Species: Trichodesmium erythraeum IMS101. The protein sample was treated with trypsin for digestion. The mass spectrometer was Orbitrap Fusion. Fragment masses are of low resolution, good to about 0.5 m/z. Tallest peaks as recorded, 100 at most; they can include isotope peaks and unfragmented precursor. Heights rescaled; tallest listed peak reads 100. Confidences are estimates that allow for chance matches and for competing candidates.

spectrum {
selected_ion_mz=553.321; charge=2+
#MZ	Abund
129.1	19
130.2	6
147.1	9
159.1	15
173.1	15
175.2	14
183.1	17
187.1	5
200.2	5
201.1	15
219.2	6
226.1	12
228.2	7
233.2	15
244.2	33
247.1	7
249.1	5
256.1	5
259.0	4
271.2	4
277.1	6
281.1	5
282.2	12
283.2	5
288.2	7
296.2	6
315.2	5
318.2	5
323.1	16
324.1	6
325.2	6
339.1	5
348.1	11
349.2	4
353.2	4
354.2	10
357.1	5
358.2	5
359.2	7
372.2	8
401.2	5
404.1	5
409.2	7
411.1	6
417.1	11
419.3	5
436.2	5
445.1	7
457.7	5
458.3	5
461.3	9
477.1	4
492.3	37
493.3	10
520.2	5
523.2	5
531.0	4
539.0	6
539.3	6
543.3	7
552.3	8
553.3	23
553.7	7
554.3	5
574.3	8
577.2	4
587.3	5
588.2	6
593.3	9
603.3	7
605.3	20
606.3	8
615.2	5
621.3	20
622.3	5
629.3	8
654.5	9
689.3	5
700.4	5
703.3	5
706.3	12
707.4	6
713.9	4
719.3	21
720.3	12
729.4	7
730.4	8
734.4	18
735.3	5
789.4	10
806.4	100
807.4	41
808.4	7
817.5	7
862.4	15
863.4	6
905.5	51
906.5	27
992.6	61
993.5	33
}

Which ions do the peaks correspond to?
175.2  y1
288.2  y2
492.3  y4
605.3  y5
719.3  y6
806.4  y7
905.5  y8
992.6  y9
201.1  b2
271.2  y2-NH3
789.4  y7-NH3
183.1  b2-H2O
282.2  b3-H2O
173.1  a2
359.2  a4
493.3  y4 13C
606.3  y5 13C
720.3  y6 13C
807.4  y7 13C
906.5  y8 13C
993.5  y9 13C

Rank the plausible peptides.
ISVSNLGFLR, 0.99

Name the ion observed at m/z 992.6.
That's y9 at m/z 992.6, in other words the last 9 residues (SVSNLGFLR), charge 1+.

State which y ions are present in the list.
y1, y2, y4, y5, y6, y7, y8 and y9.